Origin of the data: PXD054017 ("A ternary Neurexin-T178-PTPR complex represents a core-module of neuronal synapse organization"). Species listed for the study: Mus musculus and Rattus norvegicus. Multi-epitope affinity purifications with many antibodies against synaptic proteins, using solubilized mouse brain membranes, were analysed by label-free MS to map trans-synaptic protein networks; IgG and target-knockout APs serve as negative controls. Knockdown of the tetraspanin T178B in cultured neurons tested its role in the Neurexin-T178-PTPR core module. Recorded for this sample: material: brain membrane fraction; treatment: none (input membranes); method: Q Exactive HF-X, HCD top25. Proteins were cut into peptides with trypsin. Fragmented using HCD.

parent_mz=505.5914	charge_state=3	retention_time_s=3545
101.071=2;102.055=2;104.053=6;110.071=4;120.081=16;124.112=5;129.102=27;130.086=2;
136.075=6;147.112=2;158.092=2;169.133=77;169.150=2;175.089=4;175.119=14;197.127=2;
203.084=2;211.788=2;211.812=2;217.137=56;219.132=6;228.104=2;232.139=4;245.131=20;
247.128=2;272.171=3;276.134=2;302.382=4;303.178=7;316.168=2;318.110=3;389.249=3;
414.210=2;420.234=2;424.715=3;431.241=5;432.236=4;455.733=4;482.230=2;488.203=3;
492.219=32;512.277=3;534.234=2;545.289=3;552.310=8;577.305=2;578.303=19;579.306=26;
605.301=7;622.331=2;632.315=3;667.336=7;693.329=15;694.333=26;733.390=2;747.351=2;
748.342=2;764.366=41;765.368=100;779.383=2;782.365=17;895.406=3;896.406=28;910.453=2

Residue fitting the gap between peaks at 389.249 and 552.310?
Delta = 163.061; match: tyrosine (Y) (residue mass 163.063).

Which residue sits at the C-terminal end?
It is arginine (R).

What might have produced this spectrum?
GRYDIKDDYTLR (confidence 0.99)

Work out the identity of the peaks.
136.075 [immonium Y] | 158.092 [y1-NH3] | 175.119 [y1] | 389.249 [y3] | 424.715 [b7²⁺] | 455.733 [y7²⁺] | 482.230 [b8²⁺] | 492.219 [b4] | 512.277 [y8²⁺] | 552.310 [y4] | 577.305 [a5] | 605.301 [b5] | 667.336 [y5] | 733.390 [b6] | 782.365 [y6] | 910.453 [y7]
Probable second peptide in the scan: LMADFQAGR/2 at m/z 504.75, with 232.139 [y2] | 245.131 [b2] | 303.178 [y3] | 316.168 [b3] | 578.303 [y5] | 693.329 [y6] | 764.366 [y7] | 895.406 [y8]